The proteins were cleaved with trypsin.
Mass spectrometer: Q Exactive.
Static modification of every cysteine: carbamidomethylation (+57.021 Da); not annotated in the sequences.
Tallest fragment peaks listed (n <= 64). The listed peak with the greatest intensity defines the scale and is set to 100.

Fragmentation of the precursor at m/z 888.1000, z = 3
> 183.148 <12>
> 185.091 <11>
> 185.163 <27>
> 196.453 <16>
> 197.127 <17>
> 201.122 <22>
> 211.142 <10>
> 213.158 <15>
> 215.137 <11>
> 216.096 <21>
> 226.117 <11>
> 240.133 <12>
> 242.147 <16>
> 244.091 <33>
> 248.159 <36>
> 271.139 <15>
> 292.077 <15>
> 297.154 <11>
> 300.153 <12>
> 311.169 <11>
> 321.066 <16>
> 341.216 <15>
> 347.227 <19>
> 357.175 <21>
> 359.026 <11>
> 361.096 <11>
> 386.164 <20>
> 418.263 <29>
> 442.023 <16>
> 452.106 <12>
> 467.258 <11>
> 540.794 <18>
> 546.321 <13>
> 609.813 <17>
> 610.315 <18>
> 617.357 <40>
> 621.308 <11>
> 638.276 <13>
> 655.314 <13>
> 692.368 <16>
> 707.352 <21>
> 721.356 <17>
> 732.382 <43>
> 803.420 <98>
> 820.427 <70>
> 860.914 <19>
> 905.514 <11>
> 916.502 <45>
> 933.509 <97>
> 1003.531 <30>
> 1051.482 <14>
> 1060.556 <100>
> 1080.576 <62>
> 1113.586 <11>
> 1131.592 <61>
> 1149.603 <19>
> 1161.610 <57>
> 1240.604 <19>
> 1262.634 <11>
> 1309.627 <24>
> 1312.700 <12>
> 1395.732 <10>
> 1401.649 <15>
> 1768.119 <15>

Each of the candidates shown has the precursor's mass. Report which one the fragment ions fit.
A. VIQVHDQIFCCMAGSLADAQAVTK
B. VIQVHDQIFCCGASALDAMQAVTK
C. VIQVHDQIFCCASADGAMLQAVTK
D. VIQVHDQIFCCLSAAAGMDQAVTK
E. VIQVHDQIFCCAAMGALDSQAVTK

A (VIQVHDQIFCCMAGSLADAQAVTK).

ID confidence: firm, 99%
Peak labels: y2 248.159; y3 347.227; y4 418.263; y5 546.321; y6 617.357; y7 732.382; y8 803.420; y9 916.502; y10 1003.531; y11 1060.556; y12 1131.592; y13 1262.634; b2 213.158; b3 341.216; b6 692.368; b7 820.427; b8 933.509; b8++ 467.258; b9 1080.576; b9++ 540.794; b10 1240.604; y4-NH3++ 201.122; y12-H2O 1113.586; a2 185.163; a8 905.514; int. AGS 216.096; int. IQ 242.147; int. DQ 244.091; int. AQA 271.139; int. CM 292.077; int. LAD 300.153; int. CC 321.066; int. DQI 357.175; int. ADAQ 386.164; int. CCM 452.106